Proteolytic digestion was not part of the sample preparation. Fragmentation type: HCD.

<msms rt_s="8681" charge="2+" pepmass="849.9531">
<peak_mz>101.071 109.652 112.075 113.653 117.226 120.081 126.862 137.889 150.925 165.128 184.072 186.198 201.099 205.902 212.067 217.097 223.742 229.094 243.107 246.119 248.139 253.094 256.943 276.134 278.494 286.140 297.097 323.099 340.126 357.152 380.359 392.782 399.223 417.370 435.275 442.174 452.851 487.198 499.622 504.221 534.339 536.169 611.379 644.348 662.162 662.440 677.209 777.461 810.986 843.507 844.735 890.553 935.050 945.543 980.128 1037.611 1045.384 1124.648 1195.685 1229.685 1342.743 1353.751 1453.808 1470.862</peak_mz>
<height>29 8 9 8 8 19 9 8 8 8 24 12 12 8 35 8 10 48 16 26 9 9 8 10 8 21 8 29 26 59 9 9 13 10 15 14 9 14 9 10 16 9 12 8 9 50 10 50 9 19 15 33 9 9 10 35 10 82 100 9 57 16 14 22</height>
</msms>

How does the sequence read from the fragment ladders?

The neutral mass of the precursor (m/z 849.9531, 2+) is 1697.892 Da.

In the y series, reading runs from the C-terminus and begins at water plus a proton (19.018):
y 435.275: +416.257 = an unassigned stretch
y 534.339: +99.064 = V
y 662.440: +128.101 = K
y 777.461: +115.021 = D
y 890.553: +113.092 = L/I
y 1037.611: +147.058 = F
y 1124.648: +87.037 = S
y 1195.685: +71.037 = A
y 1342.743: +147.058 = F
Last y ion to whole peptide (MH+): 356.16 = an unassigned stretch

The b series is read from the N-terminus and starts from a proton (1.007):
b2 229.094: +228.087 = possibly M + P, or N + N (order not shown)
b3 357.152: +128.058 = Q
b4 504.221: +147.069 = F

The steps fix <gap 228.087>QFASFLDKV<gap 416.257>, where a mass stands for residues that they leave open. Read L as L or I.

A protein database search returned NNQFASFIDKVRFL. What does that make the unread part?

NN accounts for the 228.087 gap (calc. 228.086).
RFL accounts for the 416.257 gap (calc. 416.254).
The whole peptide comes to 1697.889 Da, against 1697.892 measured.

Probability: 0.99
Annotated peaks:
435.275	y3+
534.339	y4+
662.440	y5+
777.461	y6+
890.553	y7+
1037.611	y8+
1124.648	y9+
1195.685	y10+
1342.743	y11+
229.094	b2+
357.152	b3+
504.221	b4+
1453.808	y12-NH3+
212.067	b2-NH3+
340.126	b3-NH3+
487.198	b4-NH3+
201.099	a2+
243.107	internal-NQ
248.139	internal-QF-CO
276.134	internal-QF
101.071	Imm-Q
120.081	Imm-F